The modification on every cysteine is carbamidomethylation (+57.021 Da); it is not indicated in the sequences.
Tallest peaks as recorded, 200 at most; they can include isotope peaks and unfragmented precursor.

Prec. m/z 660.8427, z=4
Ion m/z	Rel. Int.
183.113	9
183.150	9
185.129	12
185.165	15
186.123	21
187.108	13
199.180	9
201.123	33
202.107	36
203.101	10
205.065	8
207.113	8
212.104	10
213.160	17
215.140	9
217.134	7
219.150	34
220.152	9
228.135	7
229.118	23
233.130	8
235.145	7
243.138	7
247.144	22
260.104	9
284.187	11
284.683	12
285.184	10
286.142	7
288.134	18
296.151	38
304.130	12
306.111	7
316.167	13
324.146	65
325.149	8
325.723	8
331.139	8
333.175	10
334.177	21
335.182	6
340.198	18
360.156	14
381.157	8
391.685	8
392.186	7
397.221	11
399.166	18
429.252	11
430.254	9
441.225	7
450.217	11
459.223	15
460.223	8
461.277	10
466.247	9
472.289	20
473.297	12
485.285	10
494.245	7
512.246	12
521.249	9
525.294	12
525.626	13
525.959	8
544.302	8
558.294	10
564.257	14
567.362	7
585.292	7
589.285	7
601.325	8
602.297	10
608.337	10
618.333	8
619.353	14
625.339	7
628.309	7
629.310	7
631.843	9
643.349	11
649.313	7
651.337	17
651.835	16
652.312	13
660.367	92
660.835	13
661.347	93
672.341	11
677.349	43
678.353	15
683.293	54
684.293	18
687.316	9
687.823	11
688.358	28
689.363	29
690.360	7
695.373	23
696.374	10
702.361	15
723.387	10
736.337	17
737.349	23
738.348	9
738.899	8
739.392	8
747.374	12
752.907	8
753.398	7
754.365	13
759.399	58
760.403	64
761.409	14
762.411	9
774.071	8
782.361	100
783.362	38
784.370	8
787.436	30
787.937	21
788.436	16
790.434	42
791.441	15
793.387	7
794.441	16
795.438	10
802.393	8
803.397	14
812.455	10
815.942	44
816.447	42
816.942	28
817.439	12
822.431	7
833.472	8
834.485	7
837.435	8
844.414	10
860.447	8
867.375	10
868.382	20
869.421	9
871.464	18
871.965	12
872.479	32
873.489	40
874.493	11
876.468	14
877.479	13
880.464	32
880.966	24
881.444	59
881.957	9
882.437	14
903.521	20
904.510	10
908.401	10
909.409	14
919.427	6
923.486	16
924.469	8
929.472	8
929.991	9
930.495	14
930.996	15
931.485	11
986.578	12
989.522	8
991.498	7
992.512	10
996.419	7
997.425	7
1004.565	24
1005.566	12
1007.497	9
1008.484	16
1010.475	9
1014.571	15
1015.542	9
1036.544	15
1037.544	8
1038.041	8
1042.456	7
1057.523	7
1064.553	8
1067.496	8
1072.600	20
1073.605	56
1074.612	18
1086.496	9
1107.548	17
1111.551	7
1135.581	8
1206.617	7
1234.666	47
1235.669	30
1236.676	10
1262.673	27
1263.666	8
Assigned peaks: 212.104 internal GPG; 286.142 internal VEG; 296.151 a2+; 324.146 b2+; 325.149 b2+ isotope; 333.175 y3+; 340.198 internal PGGK; 360.156 internal PFD; 391.685 b6++; 392.186 b6++ isotope; 441.225 b7++; 459.223 internal PFDV; 460.223 internal PFDV isotope; 461.277 y4+; 525.294 y15+++; 525.626 y15+++ isotope; 525.959 y15+++ 2nd isotope; 544.302 y16+++; 558.294 internal PFDVV; 608.337 y5+; 683.293 b5+; 684.293 b5+ isotope; 695.373 y6+; 696.374 y6+ isotope; 738.899 y14++; 754.365 a6+; 782.361 b6+; 783.362 b6+ isotope; 784.370 b6+ 2nd isotope; 787.436 y15++; 787.937 y15++ isotope; 788.436 y15++ 2nd isotope; 794.441 y7+; 795.438 y7+ isotope; 815.942 y16++; 816.447 y16++ isotope; 816.942 y16++ 2nd isotope; 817.439 y16++ 3rd isotope; 871.464 y17-H2O++; 871.965 y17-H2O++ isotope; 880.464 y17++; 880.966 y17++ isotope; 881.444 b7+; 923.486 y8+; 929.991 y18++; 930.495 y18++ isotope; 930.996 y18++ 2nd isotope; 1008.484 b19-NH3++; 1010.475 b8+; 1067.496 b9+; 1234.666 y11+; 1235.669 y11+ isotope; 1236.676 y11+ 2nd isotope
Proposed peptide: HWPFDVVEGPGGKPTIEVSFKGEK - 0.99
Calculated mass: 2639.3384 Da | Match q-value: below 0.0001 | From protein: Molecular chaperones HSP70/HSC70, HSP70 superfamily (HSP, D7FZN2) | Precursor neutral mass: 2639.342 Da | Residues whose order the peaks leave open: H1-W2, P3-D5, G11-K13, P14-I16, G22-K24
Likely co-fragmented peptide: FVSLIASEPSIR [z=2] - 247.144 b2+; 334.177 b3+; 472.289 y4+; 688.358 y6+; 759.399 y7+; 872.479 y8+; 1072.600 y10+

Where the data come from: In terms of species, the sample is from Ectocarpus siliculosus. Sample details: strain: Ec32; material: histones from isolated nuclei; extract: acid-extracted histones, SDS-PAGE gel band, protease digest. Digested with trypsin. Mass spectrometer Q Exactive HF-X, fragmentation HCD.